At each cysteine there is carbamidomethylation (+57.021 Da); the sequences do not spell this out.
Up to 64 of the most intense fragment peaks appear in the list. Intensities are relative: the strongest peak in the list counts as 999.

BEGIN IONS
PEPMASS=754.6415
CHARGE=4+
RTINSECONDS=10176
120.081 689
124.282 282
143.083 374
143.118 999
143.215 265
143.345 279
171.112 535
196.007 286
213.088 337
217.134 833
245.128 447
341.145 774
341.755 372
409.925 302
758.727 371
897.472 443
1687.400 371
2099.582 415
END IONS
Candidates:
* AVSDEFGLTPFLPDQIQFIHTEELLR | tentative
Precursor neutral mass: 3014.537 Da
Peak assignments:
mz,ion
120.081,imm. F
143.118,a2
171.112,b2
341.145,int PDQ
897.472,y7

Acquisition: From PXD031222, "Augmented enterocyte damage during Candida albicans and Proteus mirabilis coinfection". The study covers Candida albicans and Proteus mirabilis HI4320. Sample details: strain: HI4320; medium: KBM cell culture medium; treatment: none (unconditioned medium); time: 5 h. Proteins were proteolysed with trypsin. The data come from Q Exactive HF.